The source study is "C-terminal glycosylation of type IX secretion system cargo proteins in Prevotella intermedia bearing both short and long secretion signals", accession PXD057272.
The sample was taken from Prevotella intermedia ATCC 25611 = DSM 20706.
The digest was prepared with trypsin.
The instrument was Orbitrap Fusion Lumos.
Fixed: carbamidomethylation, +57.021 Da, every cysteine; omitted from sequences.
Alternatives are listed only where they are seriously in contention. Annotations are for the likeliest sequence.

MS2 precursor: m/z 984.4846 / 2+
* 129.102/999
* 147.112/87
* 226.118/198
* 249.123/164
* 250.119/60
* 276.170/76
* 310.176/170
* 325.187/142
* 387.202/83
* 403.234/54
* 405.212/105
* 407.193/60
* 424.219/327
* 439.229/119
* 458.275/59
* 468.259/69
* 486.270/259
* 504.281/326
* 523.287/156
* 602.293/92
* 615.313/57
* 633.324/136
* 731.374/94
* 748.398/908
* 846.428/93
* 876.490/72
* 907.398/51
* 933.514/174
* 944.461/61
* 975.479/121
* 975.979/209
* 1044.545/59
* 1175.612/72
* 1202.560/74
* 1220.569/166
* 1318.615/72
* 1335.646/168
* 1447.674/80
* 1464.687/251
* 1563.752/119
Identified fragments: 147.112 -> y1, 310.176 -> y2, 424.219 -> y3, 523.287 -> y4, 748.398 -> y6, 876.490 -> y7, 933.514 -> y8, 1175.612 -> y10, 1335.646 -> y11, 1464.687 -> y12, 1563.752 -> y13, 846.428 -> y14++, 405.212 -> b3, 504.281 -> b4, 633.324 -> b5, 907.398 -> b7, 1220.569 -> b10, 129.102 -> y1-H2O, 407.193 -> y3-NH3, 731.374 -> y6-NH3, 1044.545 -> y9-NH3, 1318.615 -> y11-NH3, 1447.674 -> y12-NH3, 387.202 -> b3-H2O, 486.270 -> b4-H2O, 615.313 -> b5-H2O, 1202.560 -> b10-H2O, 249.123 -> a2, 975.479 -> parent-H2O++, 975.979 -> parent-NH3++, 226.118 -> internal-PQ, 276.170 -> internal-FK, 325.187 -> internal-PQV, 439.229 -> internal-PQVN, 602.293 -> internal-PQVNY
Likeliest peptide: EFKVECNQGKPQVNYK, 0.99
Theoretical neutral mass: 1966.9571 Da
Mass error: -1.2 ppm
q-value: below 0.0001
Taxon: Prevotella intermedia
Observed mass: 1966.955 Da